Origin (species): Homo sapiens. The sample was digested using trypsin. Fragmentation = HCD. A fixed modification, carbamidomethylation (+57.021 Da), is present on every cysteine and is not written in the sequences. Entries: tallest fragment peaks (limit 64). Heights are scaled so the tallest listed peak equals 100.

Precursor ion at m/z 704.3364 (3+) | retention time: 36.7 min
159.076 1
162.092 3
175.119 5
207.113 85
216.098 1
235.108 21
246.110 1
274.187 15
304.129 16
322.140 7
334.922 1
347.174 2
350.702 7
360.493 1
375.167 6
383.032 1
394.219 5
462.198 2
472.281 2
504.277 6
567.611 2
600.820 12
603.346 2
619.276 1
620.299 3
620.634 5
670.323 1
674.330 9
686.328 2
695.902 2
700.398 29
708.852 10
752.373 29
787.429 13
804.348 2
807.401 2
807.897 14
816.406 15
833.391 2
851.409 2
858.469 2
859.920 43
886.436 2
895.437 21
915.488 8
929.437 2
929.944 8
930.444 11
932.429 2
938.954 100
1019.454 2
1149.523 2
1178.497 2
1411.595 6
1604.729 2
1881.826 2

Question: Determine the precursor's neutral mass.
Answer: Multiplying (m/z − 1.00728) by 3 gives a neutral mass of 2109.987 Da.

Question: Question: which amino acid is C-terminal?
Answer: R, that is, arginine.

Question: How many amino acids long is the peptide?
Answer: A total of 20 residues.

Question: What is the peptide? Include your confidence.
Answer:
1. SFSASQSTDREGASPVTEVR: secure

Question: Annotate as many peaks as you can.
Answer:
159.08,internal SA
175.12,y1
207.11,a2
216.10,internal SQ
235.11,b2
246.11,internal SAS
274.19,y2
304.13,b3-H2O
322.14,b3
350.70,y6^2
375.17,b4-H2O
394.22,y7^2
462.20,b5-H2O
504.28,y4
600.82,y11^2
603.35,y5
700.40,y6
708.85,y13^2
752.37,y14^2
787.43,y7
807.40,y15-H2O^2
807.90,y15-NH3^2
816.41,y15^2
851.41,y16-NH3^2
858.47,y8
859.92,y16^2
886.44,y17-H2O^2
895.44,y17^2
915.49,y9
929.94,y18-H2O^2
930.44,y18-NH3^2
938.95,y18^2
1178.50,b11-H2O
1411.60,b14

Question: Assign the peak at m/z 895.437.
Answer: m/z 895.437 = y17^2; the last 17 residues (ASQSTDREGASPVTEVR), charge 2+.

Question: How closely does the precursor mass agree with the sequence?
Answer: Since the calculated m/z is 704.3382, the error works out to -2.5 ppm.

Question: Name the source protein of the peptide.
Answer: Zinc finger and BTB domain-containing protein 21 (ZBTB21, Q9ULJ3), residues 409 to 428.

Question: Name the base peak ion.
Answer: It is y18^2 at m/z 938.954: the last 18 residues (SASQSTDREGASPVTEVR), charge 2+.